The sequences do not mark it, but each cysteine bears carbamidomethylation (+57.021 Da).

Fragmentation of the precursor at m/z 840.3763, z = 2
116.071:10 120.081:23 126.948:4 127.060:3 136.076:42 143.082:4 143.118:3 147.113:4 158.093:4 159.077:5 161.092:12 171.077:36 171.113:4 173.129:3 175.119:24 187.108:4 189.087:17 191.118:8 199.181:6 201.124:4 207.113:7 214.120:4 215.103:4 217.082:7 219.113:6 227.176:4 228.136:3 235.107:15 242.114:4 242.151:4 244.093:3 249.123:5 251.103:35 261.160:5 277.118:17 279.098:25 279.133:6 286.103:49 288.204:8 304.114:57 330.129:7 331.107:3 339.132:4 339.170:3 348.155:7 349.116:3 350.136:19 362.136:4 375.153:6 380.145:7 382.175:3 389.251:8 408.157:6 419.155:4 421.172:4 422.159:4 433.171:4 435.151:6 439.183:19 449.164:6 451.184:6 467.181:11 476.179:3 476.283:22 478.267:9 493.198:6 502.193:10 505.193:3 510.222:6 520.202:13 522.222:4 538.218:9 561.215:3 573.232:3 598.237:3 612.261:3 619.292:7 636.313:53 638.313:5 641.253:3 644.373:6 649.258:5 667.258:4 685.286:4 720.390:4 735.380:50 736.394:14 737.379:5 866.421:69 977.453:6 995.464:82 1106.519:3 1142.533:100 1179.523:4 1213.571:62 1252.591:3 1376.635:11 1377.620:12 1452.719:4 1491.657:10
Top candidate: STDYAFEMVCSTLR (confidence 99%)
Modifications: only the fixed ones; Molecular formula: C71H110N18O25S2; Intensity explained: 80%; Cleavages seen: 12 of 13; Neutral mass: 1678.738 Da; Order not shown by the fragments: S1-T2
Ions assigned: 175.119 [y1+] | 288.204 [y2+] | 389.251 [y3+] | 476.283 [y4+] | 636.313 [y5+] | 735.380 [y6+] | 866.421 [y7+] | 995.464 [y8+] | 1142.533 [y9+] | 1213.571 [y10+] | 1376.635 [y11+] | 1491.657 [y12+] | 189.087 [b2+] | 304.114 [b3+] | 467.181 [b4+] | 538.218 [b5+] | 685.286 [b6+] | 158.093 [y1-NH3+] | 619.292 [y5-NH3+] | 977.453 [y8-H2O+] | 171.077 [b2-H2O+] | 286.103 [b3-H2O+] | 449.164 [b4-H2O+] | 520.202 [b5-H2O+] | 161.092 [a2+] | 439.183 [a4+] | 510.222 [a5+] | 191.118 [int(AF-CO)] | 207.113 [int(YA-CO)] | 217.082 [int(TD)] | 219.113 [int(AF)] | 235.107 [int(YA)] | 249.123 [int(FE-CO)] | 251.103 [int(DY-CO)] | 277.118 [int(FE)] | 279.098 [int(DY)] | 331.107 [int(CST-H2O)] | 348.155 [int(AFE)] | 349.116 [int(CST)] | 350.136 [int(DYA)] | 362.136 [int(TDY-H2O)] | 380.145 [int(TDY)] | 382.175 [int(YAF)] | 408.157 [int(FEM)] | 451.184 [int(TDYA)] | 120.081 [immonium F] | 136.076 [immonium Y]

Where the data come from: Proteins were cut into peptides with trypsin. Fragmentation was carried out by HCD.